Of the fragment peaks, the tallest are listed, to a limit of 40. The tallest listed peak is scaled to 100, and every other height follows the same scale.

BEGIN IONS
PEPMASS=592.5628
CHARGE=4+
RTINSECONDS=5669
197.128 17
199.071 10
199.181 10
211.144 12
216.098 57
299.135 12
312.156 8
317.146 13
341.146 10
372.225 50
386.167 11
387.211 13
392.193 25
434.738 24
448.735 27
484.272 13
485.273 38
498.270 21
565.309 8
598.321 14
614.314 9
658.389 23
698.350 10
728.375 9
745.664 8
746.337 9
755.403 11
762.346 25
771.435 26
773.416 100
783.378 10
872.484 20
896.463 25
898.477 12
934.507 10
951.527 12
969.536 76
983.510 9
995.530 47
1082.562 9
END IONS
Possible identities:
#1 TNTSPGLYGTHGLVPVN(deam)GTKPAGK (prob. 0.90)
Modified residues: deamidation on N17; Formula: C104H167N29O34; Calculated mass: 2366.2230 Da; Mass error: -0.4 ppm; Explained intensity: 58%; Protein: Uncharacterized protein (CT0080, Q8KG88); Location: 53-76; Residues the ladder does not order: T1-N2, S4-V14, G18-K20, P21-A22, G23-K24
Fragment assignments:
m/z 197.128: internal-VP
m/z 199.071: b2-17
m/z 216.098: b2
m/z 299.135: b3-18
m/z 312.156: internal-PVN(deam)
m/z 317.146: b3
m/z 372.225: y4
m/z 386.167: b4-18
m/z 387.211: y8(2+)
m/z 485.273: y10(2+)
m/z 598.321: internal-PVN(deam)GTK
m/z 658.389: y7
m/z 755.403: y8-18
m/z 773.416: y8
m/z 872.484: y9
m/z 951.527: y10-18
m/z 969.536: y10
m/z 1082.562: b22(2+)

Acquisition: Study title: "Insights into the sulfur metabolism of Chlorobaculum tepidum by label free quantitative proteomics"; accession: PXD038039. Sample source (organism): Chlorobaculum tepidum TLS. Digest: trypsin. Peptide fragmentation: HCD.